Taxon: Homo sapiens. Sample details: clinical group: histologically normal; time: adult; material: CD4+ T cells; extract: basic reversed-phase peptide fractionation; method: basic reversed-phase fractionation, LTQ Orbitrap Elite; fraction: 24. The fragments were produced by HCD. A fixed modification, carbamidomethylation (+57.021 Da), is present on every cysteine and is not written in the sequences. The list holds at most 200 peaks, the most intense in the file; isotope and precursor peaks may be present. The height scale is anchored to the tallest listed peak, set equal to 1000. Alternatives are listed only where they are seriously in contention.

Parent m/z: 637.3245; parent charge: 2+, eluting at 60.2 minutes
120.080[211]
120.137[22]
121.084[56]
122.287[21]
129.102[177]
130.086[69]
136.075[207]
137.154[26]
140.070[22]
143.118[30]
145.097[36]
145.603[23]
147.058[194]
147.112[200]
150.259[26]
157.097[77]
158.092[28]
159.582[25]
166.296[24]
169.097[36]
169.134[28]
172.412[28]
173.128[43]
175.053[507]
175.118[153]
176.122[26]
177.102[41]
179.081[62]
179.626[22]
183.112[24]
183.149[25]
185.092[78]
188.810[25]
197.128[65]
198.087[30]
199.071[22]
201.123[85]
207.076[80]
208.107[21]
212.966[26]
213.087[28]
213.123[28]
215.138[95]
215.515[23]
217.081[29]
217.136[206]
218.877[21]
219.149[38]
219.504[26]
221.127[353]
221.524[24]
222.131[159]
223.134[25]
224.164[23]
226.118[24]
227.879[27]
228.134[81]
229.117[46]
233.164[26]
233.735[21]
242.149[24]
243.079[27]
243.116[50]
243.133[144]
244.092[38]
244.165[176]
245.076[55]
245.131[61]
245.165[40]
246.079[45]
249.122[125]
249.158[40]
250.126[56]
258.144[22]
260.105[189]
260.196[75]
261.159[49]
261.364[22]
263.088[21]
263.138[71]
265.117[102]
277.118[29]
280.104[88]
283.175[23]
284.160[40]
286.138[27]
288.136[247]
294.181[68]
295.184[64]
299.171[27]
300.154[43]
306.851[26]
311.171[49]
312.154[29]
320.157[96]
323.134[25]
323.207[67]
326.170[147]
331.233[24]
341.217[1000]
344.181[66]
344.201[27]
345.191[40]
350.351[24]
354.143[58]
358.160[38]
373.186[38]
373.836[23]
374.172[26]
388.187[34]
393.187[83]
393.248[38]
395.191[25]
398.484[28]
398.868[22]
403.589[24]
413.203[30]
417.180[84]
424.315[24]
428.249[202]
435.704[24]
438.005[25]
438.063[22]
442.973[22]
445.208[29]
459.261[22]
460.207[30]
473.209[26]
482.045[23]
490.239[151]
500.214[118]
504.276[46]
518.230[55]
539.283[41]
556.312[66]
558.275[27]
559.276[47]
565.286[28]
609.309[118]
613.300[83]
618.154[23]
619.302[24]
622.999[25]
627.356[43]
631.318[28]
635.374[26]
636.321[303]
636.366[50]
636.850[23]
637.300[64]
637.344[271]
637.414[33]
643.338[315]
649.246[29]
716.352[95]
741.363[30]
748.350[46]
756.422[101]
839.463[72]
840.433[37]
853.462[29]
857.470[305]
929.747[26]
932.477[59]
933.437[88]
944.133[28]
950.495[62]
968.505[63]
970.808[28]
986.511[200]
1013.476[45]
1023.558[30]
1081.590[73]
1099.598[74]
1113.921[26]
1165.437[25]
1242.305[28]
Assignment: (carb)-MLETLSQSPPK
Estimated confidence: 99%
Theoretical neutral mass: 1272.6384 Da | Share of listed intensity explained: 43% | Source protein: Poly(rC)-binding protein 2 (PCBP2, Q15366) | Position in protein: 166-176 | Taxon: Homo sapiens
Interpreted peaks:
ion	m/z
y(1)-H2O	129.102
y(1)-NH3	130.086
a(1)	147.058
y(1)	147.112
SP-CO internal	157.097
LS-CO internal	173.128
b(1)	175.053
LS-H2O internal	183.112
SP internal	185.092
TL-H2O internal	197.128
LS internal	201.123
TL internal	215.138
LE internal	243.133
y(2)	244.165
b(2)	288.136
y(3)-H2O	323.207
LET-H2O internal	326.170
y(3)	341.217
LET internal	344.181
b(3)	417.180
y(4)	428.249
b(4)-H2O	500.214
b(4)	518.230
y(5)-NH3	539.283
y(5)	556.312
b(5)-H2O	613.300
y(6)	643.338
y(7)	756.422
y(8)-H2O	839.463
y(8)	857.470
b(8)	933.437
y(9)-H2O	968.505
y(9)	986.511
y(10)-H2O	1081.590
y(10)	1099.598